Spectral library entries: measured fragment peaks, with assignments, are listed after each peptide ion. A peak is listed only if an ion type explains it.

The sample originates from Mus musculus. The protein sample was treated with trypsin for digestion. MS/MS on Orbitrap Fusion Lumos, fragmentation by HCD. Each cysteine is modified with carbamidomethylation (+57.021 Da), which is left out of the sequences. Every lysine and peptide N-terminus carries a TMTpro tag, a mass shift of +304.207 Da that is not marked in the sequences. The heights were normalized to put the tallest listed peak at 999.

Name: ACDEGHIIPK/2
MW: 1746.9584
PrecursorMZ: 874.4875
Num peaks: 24
110.071 38 imm. H
305.214 70 whole tag
348.257 59 a1
376.251 81 b1
437.215 18 internal-EGHI
451.321 130 y1
487.719 116 b6(2+)
536.282 15 b2
548.373 999 y2
651.309 194 b3
661.457 151 y3
752.358 20 a4
774.543 32 y4
780.353 115 b4
837.374 169 b5
911.600 28 y5
946.438 263 a6
974.432 653 b6
1059.519 109 a7
1069.503 23 b7-H2O
1087.515 395 b7
1097.661 19 y7
1172.607 59 a8
1200.599 319 b8
Match probability: 0.99

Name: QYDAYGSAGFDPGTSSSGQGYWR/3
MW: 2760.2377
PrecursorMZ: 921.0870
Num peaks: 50
120.081 161 imm. F
136.076 413 imm. Y
155.082 93 internal-PG
159.076 26 internal-SA
175.119 92 y1
177.102 36 internal-GF-CO
198.087 31 internal-GSA-H2O
205.097 32 internal-GF
216.097 26 internal-GSA
238.119 43 internal-PGT-H2O
256.129 67 internal-PGT
263.102 27 internal-FD
273.119 28 internal-SGQ
320.124 55 internal-GFD
343.161 25 internal-PGTS
344.172 43 y2-NH3
361.199 86 y2
391.162 51 internal-AGFD
433.274 245 b1
524.261 35 y3
581.283 122 y4
596.339 85 b2
632.789 96 y12-H2O(2+)
641.795 160 y12(2+)
709.341 37 y5
711.364 478 b3
754.407 51 a4
766.365 140 y6
782.401 846 b4
853.396 187 y7
917.470 88 a5
940.428 241 y8
945.465 270 b5
1002.486 153 b6
1027.460 340 y9
1061.530 37 a7
1071.507 119 b7-H2O
1089.516 113 b7
1128.508 137 y10
1142.549 44 b8-H2O
1160.556 73 b8
1167.518 41 y11-H2O
1185.530 213 y11
1217.576 111 b9
1264.573 98 y12-H2O
1265.560 57 y12-NH3
1282.582 999 y12
1397.612 86 y13
1479.670 82 b11
1601.692 40 y15
Match probability: 0.99